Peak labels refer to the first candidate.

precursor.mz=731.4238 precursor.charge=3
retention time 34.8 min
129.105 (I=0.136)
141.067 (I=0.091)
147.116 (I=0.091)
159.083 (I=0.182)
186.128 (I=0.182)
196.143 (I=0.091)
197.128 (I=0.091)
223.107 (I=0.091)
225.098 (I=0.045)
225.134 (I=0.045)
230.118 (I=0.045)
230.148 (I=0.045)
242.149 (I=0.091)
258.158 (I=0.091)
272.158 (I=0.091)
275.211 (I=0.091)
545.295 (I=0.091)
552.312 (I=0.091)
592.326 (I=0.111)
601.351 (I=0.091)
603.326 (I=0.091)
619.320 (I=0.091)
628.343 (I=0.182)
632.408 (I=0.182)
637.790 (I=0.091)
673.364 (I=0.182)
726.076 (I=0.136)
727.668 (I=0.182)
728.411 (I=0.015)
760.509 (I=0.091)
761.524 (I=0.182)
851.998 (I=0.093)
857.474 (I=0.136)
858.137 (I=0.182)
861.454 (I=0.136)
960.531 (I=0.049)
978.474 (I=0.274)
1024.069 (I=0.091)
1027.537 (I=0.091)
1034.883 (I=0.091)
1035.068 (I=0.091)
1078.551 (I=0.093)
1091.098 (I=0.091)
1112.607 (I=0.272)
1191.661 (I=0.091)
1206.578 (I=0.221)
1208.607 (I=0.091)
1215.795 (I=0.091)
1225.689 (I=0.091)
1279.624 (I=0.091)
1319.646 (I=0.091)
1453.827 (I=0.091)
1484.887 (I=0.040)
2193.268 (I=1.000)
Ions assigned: y2 +KK 275.211, y5 +PLF 632.408, y6 +K 760.509, b8 978.474, b10 +LD 1206.578, a2 223.107
Candidate: YSIKEDEILDILKPLFKK
P(correct): 0.90
Modifications: none; Monoisotopic mass: 2191.2504 Da; Cleavages seen: 5 of 17; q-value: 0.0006; Observed mass: 2191.250 Da; Order taken from the database: Y1-I8, L9-D10, P14-F16

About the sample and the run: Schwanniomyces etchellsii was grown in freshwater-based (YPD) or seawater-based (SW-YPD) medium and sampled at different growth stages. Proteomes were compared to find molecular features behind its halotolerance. Recorded for this sample: organism: Schwanniomyces etchellsii; strain: CECT 11406; material: yeast cells. Protease for the digest: trypsin. MS instrument: TripleTOF 6600+.